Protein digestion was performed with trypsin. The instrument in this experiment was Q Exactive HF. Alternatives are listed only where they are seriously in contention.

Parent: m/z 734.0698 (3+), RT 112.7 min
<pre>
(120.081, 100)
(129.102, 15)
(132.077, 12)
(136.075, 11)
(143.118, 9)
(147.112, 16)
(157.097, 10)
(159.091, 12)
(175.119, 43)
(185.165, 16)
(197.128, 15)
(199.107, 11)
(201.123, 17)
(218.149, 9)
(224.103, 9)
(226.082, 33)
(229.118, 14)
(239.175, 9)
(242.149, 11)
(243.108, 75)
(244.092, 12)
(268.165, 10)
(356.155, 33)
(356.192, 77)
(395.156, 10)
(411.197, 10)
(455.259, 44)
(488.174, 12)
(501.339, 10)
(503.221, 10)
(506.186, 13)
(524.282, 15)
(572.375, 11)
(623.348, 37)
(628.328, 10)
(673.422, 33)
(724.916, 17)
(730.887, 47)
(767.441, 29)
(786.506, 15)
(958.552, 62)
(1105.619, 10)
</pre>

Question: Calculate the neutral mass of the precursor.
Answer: From (m/z − 1.00728) × 3 we get 2199.188 Da.

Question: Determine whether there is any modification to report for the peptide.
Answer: No, there is none to report.

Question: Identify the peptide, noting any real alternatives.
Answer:
1. NQLVVSVPSGNFGDLTAGLLAK: very high, 99%

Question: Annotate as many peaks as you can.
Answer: immonium F at 120.081; y(1)-H2O at 129.102; y(1) at 147.112; internal VP at 197.128; y(2)-NH3 at 201.123; y(2) at 218.149; b(2)-NH3 at 226.082; internal DL at 229.118; internal QL at 242.149; b(2) at 243.108; internal PSGN at 356.155; b(3) at 356.192; b(4) at 455.259; y(5) at 501.339; internal PSGNF at 503.221; y(6) at 572.375; b(6)-H2O at 623.348; y(7) at 673.422; y(15)++ at 730.887; y(8) at 786.506; y(10) at 958.552; y(11) at 1105.619

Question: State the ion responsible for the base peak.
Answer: Assignment for m/z 120.081: immonium F, i.e. the immonium ion of phenylalanine.